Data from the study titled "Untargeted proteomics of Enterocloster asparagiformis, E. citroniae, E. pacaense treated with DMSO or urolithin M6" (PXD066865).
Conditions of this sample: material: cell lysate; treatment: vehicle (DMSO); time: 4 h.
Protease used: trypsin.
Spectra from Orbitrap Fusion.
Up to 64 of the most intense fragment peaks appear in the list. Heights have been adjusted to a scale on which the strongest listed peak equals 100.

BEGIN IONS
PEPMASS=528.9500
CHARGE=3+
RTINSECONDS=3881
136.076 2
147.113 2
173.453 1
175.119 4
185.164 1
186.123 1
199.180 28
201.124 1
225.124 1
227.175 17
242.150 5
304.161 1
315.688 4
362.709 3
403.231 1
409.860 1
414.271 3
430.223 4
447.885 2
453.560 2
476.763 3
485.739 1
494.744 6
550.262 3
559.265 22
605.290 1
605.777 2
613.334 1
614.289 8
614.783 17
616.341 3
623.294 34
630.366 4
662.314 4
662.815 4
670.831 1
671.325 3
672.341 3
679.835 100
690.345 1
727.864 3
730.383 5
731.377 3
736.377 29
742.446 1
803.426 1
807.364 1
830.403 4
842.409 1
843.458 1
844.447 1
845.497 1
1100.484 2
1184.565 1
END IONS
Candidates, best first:
- ILLQEENDAVRER: firm
PTMs: none
Theoretical neutral mass: 1583.8267 Da
Matched intensity: 83%
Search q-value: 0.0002
Neutral mass: 1583.828 Da
Residues whose order the peaks leave open: N7-D8, A9-R11
Fragment ions: 175.119: y1, 199.180: a2, 227.175: b2, 242.150: int LQ, 304.161: y2, 315.688: y5²⁺, 430.223: y7²⁺, 453.560: y11³⁺, 485.739: y8-H2O²⁺, 494.744: y8²⁺, 550.262: y9-H2O²⁺, 559.265: y9²⁺, 614.289: y10-H2O²⁺, 614.783: y10-NH3²⁺, 623.294: y10²⁺, 630.366: y5, 670.831: y11-H2O²⁺, 671.325: y11-NH3²⁺, 679.835: y11²⁺, 727.864: y12-NH3²⁺, 736.377: y12²⁺, 842.409: y7-NH3